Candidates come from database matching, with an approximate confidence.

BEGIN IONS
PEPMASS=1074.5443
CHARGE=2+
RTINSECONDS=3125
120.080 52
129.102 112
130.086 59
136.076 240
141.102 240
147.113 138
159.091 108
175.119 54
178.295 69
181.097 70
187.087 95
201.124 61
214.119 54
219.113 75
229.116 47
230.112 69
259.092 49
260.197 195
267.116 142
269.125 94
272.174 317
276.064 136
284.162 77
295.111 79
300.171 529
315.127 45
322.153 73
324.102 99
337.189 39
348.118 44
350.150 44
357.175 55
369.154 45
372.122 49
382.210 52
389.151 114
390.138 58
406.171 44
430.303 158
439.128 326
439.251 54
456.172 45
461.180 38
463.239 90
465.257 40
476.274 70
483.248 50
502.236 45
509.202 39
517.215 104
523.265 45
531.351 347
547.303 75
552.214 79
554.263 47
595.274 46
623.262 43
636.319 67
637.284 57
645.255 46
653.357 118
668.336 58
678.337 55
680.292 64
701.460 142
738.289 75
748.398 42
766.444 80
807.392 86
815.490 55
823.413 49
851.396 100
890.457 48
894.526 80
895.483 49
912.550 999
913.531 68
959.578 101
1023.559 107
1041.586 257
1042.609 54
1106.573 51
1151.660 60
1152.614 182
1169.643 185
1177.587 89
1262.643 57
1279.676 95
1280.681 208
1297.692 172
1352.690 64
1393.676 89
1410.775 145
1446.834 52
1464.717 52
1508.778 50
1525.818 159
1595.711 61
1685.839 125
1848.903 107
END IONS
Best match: LWYC(+57.02)DLQQEPNGITGILK, very high, 99%
PTMs: carbamidomethylation on C4
Theoretical neutral mass: 2147.0721 Da
Explained intensity: 62%
Bond coverage: 14 of 17
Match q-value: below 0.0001
Protein match: Prolyl endopeptidase (Prep, Q9QUR6)
Location: 261-278
Species: Mus musculus
Neutral mass: 2147.074 Da
Annotated peaks: 129.102 [y1-H2O]; 130.086 [y1-NH3]; 136.076 [imm Y]; 147.113 [y1]; 159.091 [imm W]; 201.124 [int DL-CO]; 229.116 [int DL]; 260.197 [y2]; 269.125 [int PNG]; 272.174 [a2]; 276.064 [int C(+57.02)D]; 300.171 [b2]; 322.153 [int WY-CO]; 324.102 [int YC(+57.02)]; 350.150 [int WY]; 357.175 [int DLQ]; 382.210 [int PNGI]; 430.303 [y4]; 439.128 [int YC(+57.02)D]; 463.239 [b3]; 531.351 [y5]; 552.214 [int YC(+57.02)DL]; 623.262 [b4]; 701.460 [y7]; 738.289 [b5]; 815.490 [y8]; 894.526 [y9-H2O]; 912.550 [y9]; 1041.586 [y10]; 1151.660 [y11-H2O]; 1152.614 [y11-NH3]; 1169.643 [y11]; 1279.676 [y12-H2O]; 1280.681 [y12-NH3]; 1297.692 [y12]; 1410.775 [y13]; 1508.778 [y14-NH3]; 1525.818 [y14]; 1685.839 [y15]; 1848.903 [y16]

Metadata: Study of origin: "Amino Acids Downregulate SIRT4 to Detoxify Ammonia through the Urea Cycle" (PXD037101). Material from Mus musculus was analysed. FASP digestion with trypsin, immunoaffinity enrichment of carbamyl-lysine peptides with a pan-anti-carbamyl lysine antibody, desalting; nanoLC C18 reversed-phase on an Orbitrap Fusion Lumos, data-dependent acquisition with HCD fragmentation. Experimental condition: material: liver; extract: carbamyl-lysine peptide immunoenrichment. The protein sample was treated with trypsin for digestion. Instrument: Orbitrap Fusion Lumos, HCD.